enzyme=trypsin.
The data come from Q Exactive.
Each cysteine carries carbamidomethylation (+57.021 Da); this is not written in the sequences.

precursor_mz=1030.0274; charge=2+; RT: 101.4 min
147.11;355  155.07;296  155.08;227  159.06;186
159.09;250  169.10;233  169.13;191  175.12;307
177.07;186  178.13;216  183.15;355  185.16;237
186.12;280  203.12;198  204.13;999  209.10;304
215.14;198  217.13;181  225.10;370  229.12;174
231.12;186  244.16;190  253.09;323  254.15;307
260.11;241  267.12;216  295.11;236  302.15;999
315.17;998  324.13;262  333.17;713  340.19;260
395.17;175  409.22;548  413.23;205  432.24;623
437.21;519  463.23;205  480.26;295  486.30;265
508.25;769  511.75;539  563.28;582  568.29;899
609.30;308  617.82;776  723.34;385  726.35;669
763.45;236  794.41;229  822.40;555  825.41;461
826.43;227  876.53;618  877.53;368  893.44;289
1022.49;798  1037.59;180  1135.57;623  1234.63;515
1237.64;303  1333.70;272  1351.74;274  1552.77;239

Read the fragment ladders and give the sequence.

Precursor: m/z 1030.0274; charge: 2+; neutral mass: 2058.040 Da.

y ladder from the C-terminus, baseline water + proton = 19.018:
y1 147.11: +128.09 = K
y2 204.13: +57.02 = G
y3 333.17: +129.04 = E
y4 432.24: +99.07 = V
y5 563.28: +131.04 = M
y6 726.35: +163.07 = Y
y7 825.41: +99.06 = V
y ion 1237.64: +412.23 = an unread stretch
Last y ion to MH+: 821.41 = an unread stretch

b series read N-terminus first; origin at a proton (1.007):
b ion 437.21: +436.20 = an unread stretch
b ion 508.25: +71.04 = A
b ion 609.30: +101.05 = T
b ion 723.34: +114.04 = N
b ion 822.40: +99.06 = V
b ion 893.44: +71.04 = A
b ion 1022.49: +129.05 = E
b ion 1135.57: +113.08 = L/I
b ion 1234.63: +99.06 = V
b ion 1333.70: +99.07 = V

Combined: (436.20 Da)ATNVAELVVYMVEGK. These steps give only the mass of each gap. Mass does not tell L from I, so L stands for either.

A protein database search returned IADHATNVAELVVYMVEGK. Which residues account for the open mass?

- IADH: calculated 436.207, observed 436.20
Total: 2058.046 Da calculated, 2058.040 Da from the precursor.

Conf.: high
Peaks accounted for:
m/z 147.11: y1+
m/z 186.12: y2-H2O+
m/z 203.12: int. MV-CO
m/z 204.13: y2+
m/z 209.10: int. HA
m/z 225.10: int. DH-CO
m/z 229.12: int. VE
m/z 231.12: int. MV
m/z 253.09: int. DH
m/z 267.12: int. YM-CO
m/z 295.11: int. YM
m/z 315.17: y3-H2O+
m/z 324.13: int. ADH
m/z 333.17: y3+
m/z 395.17: int. ADHA
m/z 409.22: a4+
m/z 413.23: int. VAEL
m/z 432.24: y4+
m/z 437.21: b4+
m/z 480.26: a5+
m/z 508.25: b5+
m/z 511.75: b10++
m/z 563.28: y5+
m/z 568.29: b11++
m/z 609.30: b6+
m/z 617.82: b12++
m/z 723.34: b7+
m/z 726.35: y6+
m/z 794.41: a8+
m/z 822.40: b8+
m/z 825.41: y7+
m/z 893.44: b9+
m/z 1022.49: b10+
m/z 1135.57: b11+
m/z 1234.63: b12+
m/z 1237.64: y11+
m/z 1333.70: b13+